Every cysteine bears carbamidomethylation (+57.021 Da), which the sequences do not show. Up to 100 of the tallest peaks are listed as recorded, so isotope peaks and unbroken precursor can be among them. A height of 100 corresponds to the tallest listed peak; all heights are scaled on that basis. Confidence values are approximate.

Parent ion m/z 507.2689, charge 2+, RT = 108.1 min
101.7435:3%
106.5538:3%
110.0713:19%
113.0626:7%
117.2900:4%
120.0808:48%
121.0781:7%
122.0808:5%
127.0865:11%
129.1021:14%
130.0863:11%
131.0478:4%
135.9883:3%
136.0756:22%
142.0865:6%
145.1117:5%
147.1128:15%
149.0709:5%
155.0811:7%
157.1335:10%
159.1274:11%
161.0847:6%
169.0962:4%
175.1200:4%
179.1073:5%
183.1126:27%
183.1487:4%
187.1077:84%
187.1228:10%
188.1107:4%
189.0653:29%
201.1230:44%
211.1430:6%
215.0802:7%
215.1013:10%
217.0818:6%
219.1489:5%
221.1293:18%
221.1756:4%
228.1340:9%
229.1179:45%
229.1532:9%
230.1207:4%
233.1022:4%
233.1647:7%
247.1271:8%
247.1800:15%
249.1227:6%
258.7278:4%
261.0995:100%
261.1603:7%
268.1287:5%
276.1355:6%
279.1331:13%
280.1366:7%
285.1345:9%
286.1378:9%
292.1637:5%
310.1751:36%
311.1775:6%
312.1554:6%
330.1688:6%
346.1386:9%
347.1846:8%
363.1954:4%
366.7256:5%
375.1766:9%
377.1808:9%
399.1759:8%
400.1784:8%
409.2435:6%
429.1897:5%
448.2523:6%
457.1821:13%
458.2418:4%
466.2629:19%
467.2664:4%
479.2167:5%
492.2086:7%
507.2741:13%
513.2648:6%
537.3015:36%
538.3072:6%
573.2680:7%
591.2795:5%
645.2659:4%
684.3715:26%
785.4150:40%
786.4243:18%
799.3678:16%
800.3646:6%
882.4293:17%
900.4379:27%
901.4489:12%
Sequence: LDTFAGVYK
Estimated confidence: secure
Other contenders: nothing close
Formula: C48H72N10O14
Calculated monoisotopic mass: 1012.5229 Da
Mass error: +0.3 ppm
Explained intensity: 42%
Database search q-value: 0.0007
From protein: 40S ribosomal protein S7 (LOC112286089, A9SXW3)
Labelled peaks:
120.0808,immonium F
129.1021,y1-H2O
130.0863,y1-NH3
136.0756,immonium Y
147.1128,y1
201.1230,a2
228.1340,int. AGV
229.1179,b2
230.1207,b2 13C
276.1355,int. FAG
292.1637,y2-H2O
310.1751,y2
311.1775,y2 13C
312.1554,b3-H2O
330.1688,b3
377.1808,int. TFAG
409.2435,y3
448.2523,y4-H2O
466.2629,y4
467.2664,y4 13C
537.3015,y5
538.3072,y5 13C
684.3715,y6
785.4150,y7
786.4243,y7 13C
882.4293,y8-H2O
900.4379,y8
901.4489,y8 13C

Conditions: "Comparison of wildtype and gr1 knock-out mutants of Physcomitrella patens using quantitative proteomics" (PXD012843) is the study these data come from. Sample from Physcomitrium patens. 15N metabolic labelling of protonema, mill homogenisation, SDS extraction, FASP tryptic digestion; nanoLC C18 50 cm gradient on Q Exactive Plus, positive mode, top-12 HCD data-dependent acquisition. The sample: material: protonema; treatment: high light; time: 1 h; mixed genotypes: wild type background (plastid roGFP2 sensor line) and gr1 knockout. Digest: trypsin. The peptide ions were fragmented by HCD.